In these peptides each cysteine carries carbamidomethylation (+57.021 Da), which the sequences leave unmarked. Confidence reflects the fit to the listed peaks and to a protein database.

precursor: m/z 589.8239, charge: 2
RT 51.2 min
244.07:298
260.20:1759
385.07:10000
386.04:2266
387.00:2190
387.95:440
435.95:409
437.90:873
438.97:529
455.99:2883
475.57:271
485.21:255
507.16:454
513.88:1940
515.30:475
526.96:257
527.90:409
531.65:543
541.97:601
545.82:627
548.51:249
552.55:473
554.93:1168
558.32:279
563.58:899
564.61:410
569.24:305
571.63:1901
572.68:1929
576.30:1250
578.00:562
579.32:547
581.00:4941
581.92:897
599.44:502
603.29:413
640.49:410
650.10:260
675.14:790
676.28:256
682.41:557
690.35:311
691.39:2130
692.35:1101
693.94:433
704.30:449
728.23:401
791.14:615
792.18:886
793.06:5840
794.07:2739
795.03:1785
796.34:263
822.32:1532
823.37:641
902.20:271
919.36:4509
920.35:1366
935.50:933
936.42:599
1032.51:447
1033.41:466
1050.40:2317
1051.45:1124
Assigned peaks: 260.20 = y2 +LK; 576.30 = y5 +SND; 822.32 = y7 +FV; 935.50 = y8 +L; 1050.40 = y9 +D; 244.07 = b2 +KD; 603.29 = b5 +LFV; 690.35 = b6 +S; 919.36 = b8 +ND; 558.32 = y5-H2O; 1033.41 = y9-NH3; 581.00 = precursor-H2O++; 823.37 = y7 iso1; 920.35 = b8 iso1; 936.42 = y8 iso1; 1051.45 = y9 iso1
Assignment: KDLFVSNDLK, very strong, 99%
PTMs: none
Theoretical neutral mass: 1177.6343 Da
Matched intensity: 29%
Cleavages seen: 6 of 9
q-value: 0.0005
Protein match: Uncharacterized protein (A0A220K8M7)
Neutral mass: 1177.633 Da

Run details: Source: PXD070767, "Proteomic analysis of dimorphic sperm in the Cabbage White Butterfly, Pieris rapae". This sample is of Pieris rapae rapae origin. The sample: health: wild-caught adult male. The enzyme used for digestion was trypsin. Recorded with CID fragmentation (instrument: Orbitrap Fusion Lumos). Fragments were measured at unit resolution, so match them within 0.5 m/z.